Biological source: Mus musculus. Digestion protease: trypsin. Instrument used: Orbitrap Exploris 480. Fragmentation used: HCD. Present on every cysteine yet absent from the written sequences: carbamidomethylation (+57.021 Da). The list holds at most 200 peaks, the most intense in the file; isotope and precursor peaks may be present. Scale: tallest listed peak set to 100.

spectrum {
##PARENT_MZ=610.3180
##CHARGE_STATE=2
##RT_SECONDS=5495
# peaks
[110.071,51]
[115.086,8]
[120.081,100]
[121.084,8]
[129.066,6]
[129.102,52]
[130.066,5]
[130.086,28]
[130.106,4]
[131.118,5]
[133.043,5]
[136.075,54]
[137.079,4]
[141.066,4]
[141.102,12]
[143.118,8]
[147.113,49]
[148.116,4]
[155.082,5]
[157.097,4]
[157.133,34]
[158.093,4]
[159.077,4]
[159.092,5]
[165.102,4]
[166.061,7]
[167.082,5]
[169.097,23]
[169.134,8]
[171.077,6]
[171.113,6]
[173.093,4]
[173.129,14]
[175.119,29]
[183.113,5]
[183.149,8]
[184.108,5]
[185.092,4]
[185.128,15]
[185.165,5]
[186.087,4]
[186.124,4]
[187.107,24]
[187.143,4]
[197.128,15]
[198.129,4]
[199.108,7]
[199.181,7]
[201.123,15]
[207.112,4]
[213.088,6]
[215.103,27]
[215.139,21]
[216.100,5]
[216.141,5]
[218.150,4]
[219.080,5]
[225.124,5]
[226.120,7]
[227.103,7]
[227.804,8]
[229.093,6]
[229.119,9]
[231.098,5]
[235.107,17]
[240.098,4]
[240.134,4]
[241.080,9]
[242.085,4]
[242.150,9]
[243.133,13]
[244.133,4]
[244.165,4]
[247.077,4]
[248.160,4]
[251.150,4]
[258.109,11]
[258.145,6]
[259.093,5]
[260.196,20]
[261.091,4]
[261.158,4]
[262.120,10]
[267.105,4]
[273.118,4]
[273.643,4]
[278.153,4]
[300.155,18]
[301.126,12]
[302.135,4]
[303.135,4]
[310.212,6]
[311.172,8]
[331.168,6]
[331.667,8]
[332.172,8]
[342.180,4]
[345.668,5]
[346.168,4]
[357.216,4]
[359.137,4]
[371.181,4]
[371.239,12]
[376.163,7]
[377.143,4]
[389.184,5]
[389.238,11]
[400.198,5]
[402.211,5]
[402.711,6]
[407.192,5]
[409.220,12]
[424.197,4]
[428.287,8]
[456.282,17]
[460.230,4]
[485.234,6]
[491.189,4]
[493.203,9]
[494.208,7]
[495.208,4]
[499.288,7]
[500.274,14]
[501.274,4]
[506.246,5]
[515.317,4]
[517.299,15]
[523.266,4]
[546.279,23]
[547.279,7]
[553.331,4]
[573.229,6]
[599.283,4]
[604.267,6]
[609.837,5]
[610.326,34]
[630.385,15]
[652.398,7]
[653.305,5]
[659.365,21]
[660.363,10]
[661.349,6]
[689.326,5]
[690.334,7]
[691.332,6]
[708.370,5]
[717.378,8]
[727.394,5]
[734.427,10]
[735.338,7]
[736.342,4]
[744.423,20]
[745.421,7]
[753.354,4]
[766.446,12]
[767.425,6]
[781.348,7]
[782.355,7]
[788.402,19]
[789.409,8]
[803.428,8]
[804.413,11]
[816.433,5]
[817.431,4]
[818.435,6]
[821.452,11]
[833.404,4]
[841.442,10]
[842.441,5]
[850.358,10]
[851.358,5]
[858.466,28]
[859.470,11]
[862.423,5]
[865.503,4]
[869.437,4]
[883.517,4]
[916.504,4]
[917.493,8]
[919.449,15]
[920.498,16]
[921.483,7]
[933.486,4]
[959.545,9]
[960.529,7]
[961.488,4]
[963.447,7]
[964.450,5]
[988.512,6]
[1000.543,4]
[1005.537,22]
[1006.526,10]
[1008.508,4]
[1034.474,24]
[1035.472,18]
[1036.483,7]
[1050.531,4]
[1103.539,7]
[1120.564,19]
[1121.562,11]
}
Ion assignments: y(1) +K at 147.11, y(2) +L at 260.20, y(3) +E at 389.24, y(4) +Q at 517.30, y(5) +L at 630.39, y(6) +N at 744.42, y(7) +N at 858.47, y(8) +F at 1005.54, y(9) +D at 1120.56, b(2) +VD at 215.10, y(1)-H2O at 129.10, y(1)-NH3 at 130.09, y(4)-H2O at 499.29, y(4)-NH3 at 500.27, y(6)-NH3 at 727.39, y(7)-NH3 at 841.44, y(8)-NH3 at 988.51, y(9)-NH3 at 1103.54, b(5)-NH3 at 573.23, a(2) at 187.11, int NNL at 342.18, int FNN at 376.16, int DFN at 377.14, int NLQE at 485.23, int DFNN at 491.19, imm. F at 120.08, imm. F iso1 at 121.08, y(1)-H2O iso1 at 130.11, y(1) iso1 at 148.12, y(4)-NH3 iso1 at 501.27, y(6) iso1 at 745.42, y(7)-NH3 iso1 at 842.44, y(7) iso1 at 859.47, y(9) iso1 at 1121.56
Leading candidate: VDFNNLQELK
Posterior probability: 99%
Competing matches: none
PTMs: none
Elemental formula: C54H86N14O18
Calculated monoisotopic mass: 1218.6245 Da
From protein: Protein arginine N-methyltransferase 9 (Prmt9, Q3U3W5)
Protein positions: 376-385